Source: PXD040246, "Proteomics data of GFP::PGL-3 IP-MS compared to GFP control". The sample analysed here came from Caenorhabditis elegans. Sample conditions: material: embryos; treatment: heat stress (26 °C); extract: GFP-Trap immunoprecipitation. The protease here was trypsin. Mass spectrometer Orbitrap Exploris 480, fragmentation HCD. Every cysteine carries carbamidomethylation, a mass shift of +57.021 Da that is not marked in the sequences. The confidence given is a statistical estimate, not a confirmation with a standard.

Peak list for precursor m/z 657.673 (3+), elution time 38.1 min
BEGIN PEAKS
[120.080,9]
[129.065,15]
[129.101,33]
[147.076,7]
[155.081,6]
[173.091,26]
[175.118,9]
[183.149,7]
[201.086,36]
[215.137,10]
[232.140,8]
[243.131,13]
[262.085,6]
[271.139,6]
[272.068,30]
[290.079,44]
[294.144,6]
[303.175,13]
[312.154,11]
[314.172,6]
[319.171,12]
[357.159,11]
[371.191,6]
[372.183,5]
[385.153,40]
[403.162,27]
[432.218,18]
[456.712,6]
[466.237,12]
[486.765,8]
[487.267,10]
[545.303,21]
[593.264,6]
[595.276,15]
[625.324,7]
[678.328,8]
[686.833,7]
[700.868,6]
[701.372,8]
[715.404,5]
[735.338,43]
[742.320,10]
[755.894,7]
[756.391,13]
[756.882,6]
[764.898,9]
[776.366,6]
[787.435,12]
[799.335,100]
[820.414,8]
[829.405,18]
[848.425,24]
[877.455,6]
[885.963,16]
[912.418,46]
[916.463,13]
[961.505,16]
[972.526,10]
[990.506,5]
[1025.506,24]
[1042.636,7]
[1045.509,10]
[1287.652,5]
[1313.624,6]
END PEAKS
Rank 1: AEIEQLNKEEELIEQR
Confidence: 99%
Theoretical neutral mass: 1969.9956 Da
Share of listed intensity explained: 27%
Cleavages seen: 13 of 15
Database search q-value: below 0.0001
Protein: E2F/DP family winged-helix DNA-binding domain-containing protein (efl-1, G5EF11)
Position in protein: 159-174
Species: Caenorhabditis elegans
Precursor neutral mass: 1969.997 Da
Residues whose order the peaks leave open: A1-E2, N7-K8
Ion assignments:
BEGIN PEAKS
[120.080,9] (?)
[129.065,15] (?)
[129.101,33] (?)
[147.076,7] (?)
[155.081,6] (?)
[173.091,26] (a2)
[175.118,9] (y1)
[183.149,7] (?)
[201.086,36] (b2)
[215.137,10] (?)
[232.140,8] (?)
[243.131,13] (?)
[262.085,6] (?)
[271.139,6] (?)
[272.068,30] (?)
[290.079,44] (?)
[294.144,6] (?)
[303.175,13] (y2)
[312.154,11] (?)
[314.172,6] (b3)
[319.171,12] (?)
[357.159,11] (?)
[371.191,6] (internal-IEQ)
[372.183,5] (internal-NKE)
[385.153,40] (?)
[403.162,27] (?)
[432.218,18] (y3)
[456.712,6] (?)
[466.237,12] (?)
[486.765,8] (?)
[487.267,10] (?)
[545.303,21] (y4)
[593.264,6] (?)
[595.276,15] (?)
[625.324,7] (?)
[678.328,8] (?)
[686.833,7] (?)
[700.868,6] (y11^2+)
[701.372,8] (y11^2+ M+1)
[715.404,5] (?)
[735.338,43] (?)
[742.320,10] (?)
[755.894,7] (y12-H2O^2+)
[756.391,13] (y12-NH3^2+)
[756.882,6] (?)
[764.898,9] (y12^2+)
[776.366,6] (?)
[787.435,12] (y6)
[799.335,100] (?)
[820.414,8] (y13-H2O^2+)
[829.405,18] (?)
[848.425,24] (?)
[877.455,6] (y14-NH3^2+)
[885.963,16] (y14^2+)
[912.418,46] (?)
[916.463,13] (y7)
[961.505,16] (?)
[972.526,10] (?)
[990.506,5] (?)
[1025.506,24] (?)
[1042.636,7] (?)
[1045.509,10] (y8)
[1287.652,5] (y10)
[1313.624,6] (b11)
END PEAKS